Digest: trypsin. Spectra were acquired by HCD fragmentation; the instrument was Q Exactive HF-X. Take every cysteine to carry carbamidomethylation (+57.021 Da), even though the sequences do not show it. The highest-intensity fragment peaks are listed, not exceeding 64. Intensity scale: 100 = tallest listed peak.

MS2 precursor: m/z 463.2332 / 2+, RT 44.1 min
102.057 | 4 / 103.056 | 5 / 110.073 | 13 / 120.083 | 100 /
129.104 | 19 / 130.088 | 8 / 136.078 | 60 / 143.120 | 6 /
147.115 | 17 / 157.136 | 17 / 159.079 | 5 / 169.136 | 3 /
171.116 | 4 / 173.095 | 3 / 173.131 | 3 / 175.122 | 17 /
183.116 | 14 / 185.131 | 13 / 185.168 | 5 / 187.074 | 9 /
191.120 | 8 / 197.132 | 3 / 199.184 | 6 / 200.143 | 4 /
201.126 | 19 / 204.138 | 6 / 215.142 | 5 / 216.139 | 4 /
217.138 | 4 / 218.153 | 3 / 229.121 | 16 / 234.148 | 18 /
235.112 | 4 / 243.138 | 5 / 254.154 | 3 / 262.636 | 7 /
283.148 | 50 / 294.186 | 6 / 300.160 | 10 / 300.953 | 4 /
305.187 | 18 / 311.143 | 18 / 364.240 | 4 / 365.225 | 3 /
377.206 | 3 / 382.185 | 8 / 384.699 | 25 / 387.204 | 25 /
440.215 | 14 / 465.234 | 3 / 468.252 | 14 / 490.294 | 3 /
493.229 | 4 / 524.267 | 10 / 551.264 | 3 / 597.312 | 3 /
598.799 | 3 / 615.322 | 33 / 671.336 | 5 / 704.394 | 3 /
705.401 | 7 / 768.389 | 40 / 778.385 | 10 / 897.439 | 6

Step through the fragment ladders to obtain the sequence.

For the precursor at m/z 463.2332 in charge state 2+, the neutral mass is 924.452 Da.

y ladder from the C-terminus, baseline water + proton = 19.018:
y1 147.115: +128.097 = K
y2 234.148: +87.033 = S
y3 305.187: +71.039 = A
y4 468.252: +163.065 = Y
y5 615.322: +147.070 = F
y6 778.385: +163.063 = Y
Going from the last y ion to the whole peptide (MH+): 147.07 = F

Answer: the peptide is FYFYASK, with calculated mass 924.438 Da.

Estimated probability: 0.99
Explained peaks: 147.115: y1 +K, 234.148: y2 +S, 305.187: y3 +A, 468.252: y4 +Y, 615.322: y5 +F, 778.385: y6 +Y, 311.143: b2 +FY, 129.104: y1-H2O, 130.088: y1-NH3, 216.139: y2-H2O, 597.312: y5-H2O, 283.148: a2, 159.079: int AS, 235.112: int YA, 120.083: immonium F, 136.078: immonium Y